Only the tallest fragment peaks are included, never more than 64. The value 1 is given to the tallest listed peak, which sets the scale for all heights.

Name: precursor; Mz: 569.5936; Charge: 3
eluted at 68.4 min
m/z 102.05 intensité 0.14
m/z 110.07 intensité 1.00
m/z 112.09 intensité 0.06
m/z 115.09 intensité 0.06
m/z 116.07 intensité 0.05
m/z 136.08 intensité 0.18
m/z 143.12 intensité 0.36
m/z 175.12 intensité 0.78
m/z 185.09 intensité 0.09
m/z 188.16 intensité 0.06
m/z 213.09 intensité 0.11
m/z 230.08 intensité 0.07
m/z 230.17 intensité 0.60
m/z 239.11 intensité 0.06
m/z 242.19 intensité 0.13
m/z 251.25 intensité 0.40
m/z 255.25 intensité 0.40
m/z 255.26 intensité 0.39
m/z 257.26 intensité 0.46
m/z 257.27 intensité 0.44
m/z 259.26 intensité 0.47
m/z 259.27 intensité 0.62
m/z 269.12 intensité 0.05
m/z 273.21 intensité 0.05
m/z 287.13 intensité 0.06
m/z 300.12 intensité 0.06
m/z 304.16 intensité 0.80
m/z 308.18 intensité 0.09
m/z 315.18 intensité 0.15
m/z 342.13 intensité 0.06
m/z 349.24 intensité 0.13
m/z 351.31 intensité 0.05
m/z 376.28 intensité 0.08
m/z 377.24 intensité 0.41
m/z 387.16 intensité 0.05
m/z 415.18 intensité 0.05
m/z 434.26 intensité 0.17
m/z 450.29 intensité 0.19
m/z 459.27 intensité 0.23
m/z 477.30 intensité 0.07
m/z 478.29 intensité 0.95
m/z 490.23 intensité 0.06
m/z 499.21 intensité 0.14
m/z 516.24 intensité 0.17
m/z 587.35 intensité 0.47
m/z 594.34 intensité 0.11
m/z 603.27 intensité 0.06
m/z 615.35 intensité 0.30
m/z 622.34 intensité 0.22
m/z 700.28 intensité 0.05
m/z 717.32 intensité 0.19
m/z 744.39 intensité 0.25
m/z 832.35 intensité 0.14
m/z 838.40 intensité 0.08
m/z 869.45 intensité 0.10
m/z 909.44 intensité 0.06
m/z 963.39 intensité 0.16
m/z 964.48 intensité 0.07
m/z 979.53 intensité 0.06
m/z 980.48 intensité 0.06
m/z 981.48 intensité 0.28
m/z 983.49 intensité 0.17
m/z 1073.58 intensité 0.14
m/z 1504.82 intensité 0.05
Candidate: (tmt)-FTHEMDNSPDER
Confidence: very strong
PTMs: a TMT 6/10/11-plex tag on the N-terminus
Calculated monoisotopic mass: 1705.7569 Da
Explained intensity: 54%
Cleavages seen: 10 of 11
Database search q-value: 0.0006
From protein: ZP domain-containing protein (MGAL_10B063620, A0A8B6BRI8)
Taxon: Mytilus galloprovincialis
Precursor neutral mass: 1705.759 Da
Interpreted peaks:
imm(H): 110.07
b2: 478.29
y2: 304.16
y1: 175.12
intact tag: 230.17
a3: 587.35
b1: 377.24
b3: 615.35
b4: 744.39
a2: 450.29
y6: 717.32
y4: 516.24
y8: 963.39
y7: 832.35
y4-NH3: 499.21
imm(E): 102.05
a1: 349.24
internal PD: 213.09
b3²⁺: 308.18
internal SP: 185.09
internal DN: 230.08
y5: 603.27
y2-NH3: 287.13
internal PDE: 342.13
imm(R-NH3): 112.09
internal TH: 239.11
internal SPD: 300.12
y6-NH3: 700.28

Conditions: The origin of the sample is Mytilus galloprovincialis. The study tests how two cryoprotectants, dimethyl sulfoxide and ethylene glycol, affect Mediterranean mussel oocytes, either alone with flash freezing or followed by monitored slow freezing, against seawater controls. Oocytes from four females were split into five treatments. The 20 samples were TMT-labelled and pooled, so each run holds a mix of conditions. Recorded for this sample: material: oocytes; multiplexed conditions: seawater control, DMSO 1.5 M, ethylene glycol 1.5 M, each cryoprotectant with flash freezing or monitored slow freezing; fraction: 2. For digestion, trypsin was used. Data acquired on LTQ Orbitrap Elite.